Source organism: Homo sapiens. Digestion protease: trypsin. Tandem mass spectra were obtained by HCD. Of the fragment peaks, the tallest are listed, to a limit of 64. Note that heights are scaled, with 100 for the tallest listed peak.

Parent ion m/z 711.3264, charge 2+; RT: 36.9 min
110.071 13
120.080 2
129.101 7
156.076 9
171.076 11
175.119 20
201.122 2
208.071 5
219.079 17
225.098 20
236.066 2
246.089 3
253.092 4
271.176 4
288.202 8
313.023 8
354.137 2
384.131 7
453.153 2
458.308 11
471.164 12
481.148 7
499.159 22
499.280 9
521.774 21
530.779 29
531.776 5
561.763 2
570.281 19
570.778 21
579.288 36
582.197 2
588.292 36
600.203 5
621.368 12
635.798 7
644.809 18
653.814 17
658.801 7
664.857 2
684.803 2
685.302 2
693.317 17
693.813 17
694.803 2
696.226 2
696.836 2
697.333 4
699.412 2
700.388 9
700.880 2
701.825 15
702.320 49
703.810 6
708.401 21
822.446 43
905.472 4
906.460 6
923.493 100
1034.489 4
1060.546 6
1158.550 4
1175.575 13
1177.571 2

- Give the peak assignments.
  923.49: y8, 702.32: parent-H2O 2+, 822.45: y7, 588.29: y10 2+, 579.29: y10-H2O 2+, 530.78: y9 2+, 499.16: b4, 708.40: y6, 521.77: y9-H2O 2+, 225.10: int. N[+0.9840]H-CO, 175.12: y1, 644.81: y11-H2O 2+, 219.08: a2, 653.81: y11 2+, 1175.58: y10, 110.07: imm. H, 621.37: y5, 471.16: a4, 458.31: y4, 288.20: y2, 481.15: b4-H2O, 384.13: int. MN[+0.9840]H, 1060.55: y9, 906.46: y8-NH3, 600.20: b5, 1158.55: y10-NH3, 253.09: int. N[+0.9840]H, 271.18: y2-NH3, 582.20: b5-H2O, 354.14: int. N[+0.9840]HT

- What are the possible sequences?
  1) DMN[+0.9840]HTNSYGIIR (firm, 99%)

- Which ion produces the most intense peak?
  m/z: 923.493 | Ion: y8 | Description: the last 8 residues (TNSYGIIR), charge 1+

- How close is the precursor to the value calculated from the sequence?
  The calculated m/z comes out at 711.3275, for an error of -1.6 ppm.

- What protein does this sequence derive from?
  Pre-mRNA-processing-splicing factor 8 (PRPF8, Q6P2Q9), residues 1021 to 1032.

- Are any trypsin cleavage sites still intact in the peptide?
  The peptide contains none.